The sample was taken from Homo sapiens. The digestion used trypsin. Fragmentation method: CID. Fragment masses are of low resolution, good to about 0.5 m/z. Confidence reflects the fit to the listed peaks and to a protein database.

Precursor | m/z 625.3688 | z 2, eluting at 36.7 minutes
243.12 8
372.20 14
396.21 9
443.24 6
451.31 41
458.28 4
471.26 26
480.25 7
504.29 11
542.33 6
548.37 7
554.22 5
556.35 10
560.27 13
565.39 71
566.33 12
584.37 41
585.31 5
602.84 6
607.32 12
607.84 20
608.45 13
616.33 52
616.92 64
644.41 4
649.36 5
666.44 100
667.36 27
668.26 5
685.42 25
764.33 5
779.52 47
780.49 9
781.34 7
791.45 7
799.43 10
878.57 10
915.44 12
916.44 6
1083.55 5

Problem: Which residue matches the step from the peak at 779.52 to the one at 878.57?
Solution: That is a gap of 99.05, so it matches valine (V) (residue mass 99.07).

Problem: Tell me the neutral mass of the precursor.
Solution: It is 1248.723 Da, since (m/z − 1.00728) × 2 gives that value.

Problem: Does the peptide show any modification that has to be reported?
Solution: Yep: a TMTpro tag on K8.

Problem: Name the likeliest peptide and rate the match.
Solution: LEEVLTNK[+304.2071]
Reliability: secure, 99%

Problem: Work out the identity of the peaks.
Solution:
b(2): 243.12
b(3): 372.20
a(4): 443.24
y(1): 451.31
b(4): 471.26
y(6)(2+): 504.29
y(2)-NH3: 548.37
a(5): 556.35
y(2): 565.39
b(5): 584.37
b(5)+i: 585.31
parent-H2O(2+): 616.33
y(3)-NH3: 649.36
y(3): 666.44
b(6): 685.42
y(4): 779.52
y(4)+i: 780.49
b(7): 799.43
y(5): 878.57

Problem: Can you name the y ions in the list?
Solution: y1, y2, y3, y4, y5 and y6.

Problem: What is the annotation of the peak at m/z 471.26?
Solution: That's b(4) at m/z 471.26, in other words the first 4 residues (LEEV), charge 1+.